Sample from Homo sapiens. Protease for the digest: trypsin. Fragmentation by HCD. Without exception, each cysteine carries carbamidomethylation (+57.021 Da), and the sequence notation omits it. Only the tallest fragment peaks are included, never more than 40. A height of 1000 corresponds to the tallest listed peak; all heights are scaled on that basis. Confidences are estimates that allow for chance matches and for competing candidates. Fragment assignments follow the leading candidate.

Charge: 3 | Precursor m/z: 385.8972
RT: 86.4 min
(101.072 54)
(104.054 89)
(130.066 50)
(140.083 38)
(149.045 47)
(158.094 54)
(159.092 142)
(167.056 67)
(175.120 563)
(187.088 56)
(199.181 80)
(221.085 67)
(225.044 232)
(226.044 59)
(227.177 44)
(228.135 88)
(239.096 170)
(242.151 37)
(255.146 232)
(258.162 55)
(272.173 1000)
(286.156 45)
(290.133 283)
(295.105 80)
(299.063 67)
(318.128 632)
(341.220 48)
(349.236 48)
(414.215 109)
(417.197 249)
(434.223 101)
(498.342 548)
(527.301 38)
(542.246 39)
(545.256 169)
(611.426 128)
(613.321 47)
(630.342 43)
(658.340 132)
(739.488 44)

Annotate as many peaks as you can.
175.120: y1 +R
272.173: y2 +P
498.342: y4 +LI
611.426: y5 +L
739.488: y6 +Q
318.128: b2 +MW
417.197: b3 +V
545.256: b4 +Q
658.340: b5 +L
158.094: y1-NH3
255.146: y2-NH3
290.133: a2
630.342: a5
199.181: int(LL-CO)
227.177: int(LL)
228.135: int(VQ)
242.151: int(QL)
258.162: int(WV-CO)
286.156: int(WV)
341.220: int(VQL)
414.215: int(WVQ)
527.301: int(WVQL)
101.072: immonium Q
104.054: immonium M
159.092: immonium W

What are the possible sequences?
MWVQLLIPR
Confidence: 99%

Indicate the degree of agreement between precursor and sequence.
With a calculated m/z of 385.8951, the error comes to +5.5 ppm.

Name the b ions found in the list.
b2, b3, b4 and b5.

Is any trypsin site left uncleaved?
None present.